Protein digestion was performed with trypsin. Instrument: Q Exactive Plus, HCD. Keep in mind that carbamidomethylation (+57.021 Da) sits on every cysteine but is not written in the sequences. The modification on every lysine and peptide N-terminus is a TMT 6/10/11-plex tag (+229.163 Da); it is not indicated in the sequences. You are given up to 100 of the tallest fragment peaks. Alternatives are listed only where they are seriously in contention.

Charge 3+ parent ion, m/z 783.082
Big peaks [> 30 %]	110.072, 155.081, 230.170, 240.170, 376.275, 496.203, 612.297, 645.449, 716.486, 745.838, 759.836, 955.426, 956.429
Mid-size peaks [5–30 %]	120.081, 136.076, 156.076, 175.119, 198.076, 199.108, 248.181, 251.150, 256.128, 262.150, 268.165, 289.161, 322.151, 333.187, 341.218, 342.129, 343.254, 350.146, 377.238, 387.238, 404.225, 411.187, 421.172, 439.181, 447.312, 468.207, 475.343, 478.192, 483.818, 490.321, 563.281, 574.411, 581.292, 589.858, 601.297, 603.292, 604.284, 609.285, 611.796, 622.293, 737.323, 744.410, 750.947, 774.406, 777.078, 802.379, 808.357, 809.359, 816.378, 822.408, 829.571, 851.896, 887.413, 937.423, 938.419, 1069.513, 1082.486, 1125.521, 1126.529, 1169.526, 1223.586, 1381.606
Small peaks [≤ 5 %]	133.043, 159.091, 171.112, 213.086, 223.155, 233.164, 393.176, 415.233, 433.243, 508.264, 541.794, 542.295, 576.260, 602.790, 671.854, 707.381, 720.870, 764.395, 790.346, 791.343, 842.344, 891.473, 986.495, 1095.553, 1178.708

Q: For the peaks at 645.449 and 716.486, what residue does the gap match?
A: The gap equals 71.037 and corresponds to alanine (A), which has a residue mass of 71.037.

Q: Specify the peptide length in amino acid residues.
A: Residue count: 18.

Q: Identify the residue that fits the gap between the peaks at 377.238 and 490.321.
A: The gap equals 113.083 and corresponds to leucine or isoleucine (L/I), which has a residue mass of 113.084.

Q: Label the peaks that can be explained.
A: 110.072 [imm H]; 120.081 [imm F]; 133.043 [imm C(cam)]; 230.170 [intact tag]; 341.218 [int. AAVV]; 350.146 [int. PDH]; 376.275 [y1]; 377.238 [b1]; 475.343 [y2]; 483.818 [y7^2+]; 490.321 [b2]; 574.411 [y3]; 589.858 [y9^2+]; 645.449 [y4]; 716.486 [y5]; 759.836 [b12^2+]; 764.395 [b5]; 777.078 [precursor-H2O^3+]; 816.378 [b13^2+]; 829.571 [y6]; 851.896 [b14^2+]; 887.413 [b15^2+]; 1082.486 [b8]; 1169.526 [b9]; 1178.708 [y9]; 1381.606 [b11]

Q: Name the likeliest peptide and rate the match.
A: FLGGCCGTSPDHIAAVVK
Reliability: 99%
Competing matches: none found

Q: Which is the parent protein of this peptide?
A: Methionine synthase (E8L03_04845, A0ABX6NCH0), residues 248 to 265 (not unique: other genes encoding it, 1).

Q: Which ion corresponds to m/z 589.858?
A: The peak at m/z 589.858 is assigned to y9^2+, which represents the last 9 residues (PDHIAAVVK), charge 2+.

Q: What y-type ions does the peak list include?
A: y1, y2, y3, y4, y5, y6, y7 and y9.